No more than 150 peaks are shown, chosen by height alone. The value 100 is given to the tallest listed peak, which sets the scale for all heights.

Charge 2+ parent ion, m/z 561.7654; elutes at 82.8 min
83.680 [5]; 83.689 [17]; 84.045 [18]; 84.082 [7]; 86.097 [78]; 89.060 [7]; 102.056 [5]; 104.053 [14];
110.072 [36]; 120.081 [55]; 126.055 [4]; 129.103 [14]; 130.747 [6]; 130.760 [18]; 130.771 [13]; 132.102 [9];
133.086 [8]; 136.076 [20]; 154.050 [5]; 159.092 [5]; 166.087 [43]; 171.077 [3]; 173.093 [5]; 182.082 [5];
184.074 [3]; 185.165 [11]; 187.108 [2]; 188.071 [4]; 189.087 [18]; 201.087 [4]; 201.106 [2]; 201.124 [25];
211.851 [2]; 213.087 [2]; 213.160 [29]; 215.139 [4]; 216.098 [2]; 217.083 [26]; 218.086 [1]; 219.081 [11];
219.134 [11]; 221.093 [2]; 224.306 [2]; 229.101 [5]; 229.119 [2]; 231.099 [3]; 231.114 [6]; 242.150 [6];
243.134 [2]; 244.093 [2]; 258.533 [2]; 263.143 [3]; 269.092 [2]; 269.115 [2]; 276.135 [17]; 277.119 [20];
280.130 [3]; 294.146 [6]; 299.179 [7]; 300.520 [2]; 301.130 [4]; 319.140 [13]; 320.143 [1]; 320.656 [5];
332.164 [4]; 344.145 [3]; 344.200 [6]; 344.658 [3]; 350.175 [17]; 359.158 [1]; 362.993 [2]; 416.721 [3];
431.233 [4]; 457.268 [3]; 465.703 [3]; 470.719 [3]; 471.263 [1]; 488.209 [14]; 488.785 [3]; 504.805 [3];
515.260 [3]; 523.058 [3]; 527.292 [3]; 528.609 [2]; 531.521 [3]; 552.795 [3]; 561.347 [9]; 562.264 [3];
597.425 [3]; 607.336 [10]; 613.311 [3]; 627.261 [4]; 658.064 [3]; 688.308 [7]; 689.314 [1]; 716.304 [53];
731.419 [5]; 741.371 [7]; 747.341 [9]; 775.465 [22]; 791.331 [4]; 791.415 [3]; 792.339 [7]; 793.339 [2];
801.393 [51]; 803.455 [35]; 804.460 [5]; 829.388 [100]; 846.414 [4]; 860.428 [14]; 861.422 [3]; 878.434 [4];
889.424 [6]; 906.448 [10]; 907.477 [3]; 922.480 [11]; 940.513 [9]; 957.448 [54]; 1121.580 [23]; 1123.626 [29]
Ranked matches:
1. SEDRPMLQF (confidence 99%)
Formula: C48H75N13O16S; Theoretical neutral mass: 1121.5175 Da; Mass error: -1.2 ppm; Explained intensity: 48%; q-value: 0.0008; Protein match: Transmembrane protein 161A (TMEM161A, Q9NX61); Protein positions: 260-268; Protein's organism: Homo sapiens; Neutral mass: 1121.516 Da; Order not shown by the fragments: S1-E2, D3-R4, P5-M6
Ion assignments:
84.045: Imm-E-H2O
86.097: Imm-L/I
102.056: Imm-E
104.053: Imm-M
120.081: Imm-F
166.087: y1
189.087: a2
201.106: PM-CO internal
217.083: b2
218.086: b2 iso1
229.101: PM internal
242.150: LQ internal
276.135: y2-H2O
277.119: y2-NH3
294.146: y2
470.719: b8-NH3++
488.209: b4
688.308: a6
689.314: a6 iso1
716.304: b6
801.393: a7
829.388: b7
889.424: y7-NH3
906.448: y7
957.448: b8
Probably co-isolated: RVFGFPVHY, charge 2, m/z 561.30; its peaks: y1 182.082, y2 319.140, y4 515.260, b5 607.336, b7 803.455, b8 940.513

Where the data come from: The specimen is from Homo sapiens. The sample: material: xenograft tumor from NSG mouse; clinical group: acute myeloid leukemia; extract: MHC class I peptides. Digestion protocol: none (no protease). Instrument = Q Exactive HF.